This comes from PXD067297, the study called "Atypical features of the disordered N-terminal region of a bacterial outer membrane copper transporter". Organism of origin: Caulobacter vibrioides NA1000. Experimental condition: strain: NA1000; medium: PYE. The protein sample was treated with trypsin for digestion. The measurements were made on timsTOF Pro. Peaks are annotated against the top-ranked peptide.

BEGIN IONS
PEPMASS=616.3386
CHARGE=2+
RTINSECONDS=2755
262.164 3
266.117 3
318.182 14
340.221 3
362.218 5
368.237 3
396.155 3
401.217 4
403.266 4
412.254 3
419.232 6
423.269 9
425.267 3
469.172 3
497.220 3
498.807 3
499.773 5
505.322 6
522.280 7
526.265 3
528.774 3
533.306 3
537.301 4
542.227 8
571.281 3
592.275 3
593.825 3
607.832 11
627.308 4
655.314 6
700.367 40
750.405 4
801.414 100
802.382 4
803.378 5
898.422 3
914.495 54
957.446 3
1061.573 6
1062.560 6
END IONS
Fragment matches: 537.301 -> y4; 700.367 -> y5 +Y; 801.414 -> y6 +T; 401.217 -> y6(2+); 914.495 -> y7 +L; 1061.573 -> y8 +F; 318.182 -> b3 +GLF; 522.280 -> y8-H2O(2+); 607.832 -> precursor-NH3(2+); 542.227 -> int TYNY
Peptide candidates: {"GLFLTYNYLK": "high"}
Modified residues: none
Molecular formula: C61H90N12O15
Theoretical neutral mass: 1230.6649 Da
Matched intensity: 68%
Backbone bonds with an ion: 5 of 9
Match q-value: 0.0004
From protein: Beta-barrel porin type 2 (CCNA_00162, A0A0H3C3X1)
Taxon: Caulobacter vibrioides
Measured neutral mass: 1230.663 Da
Residues the ladder does not order: G1-L2, N7-K10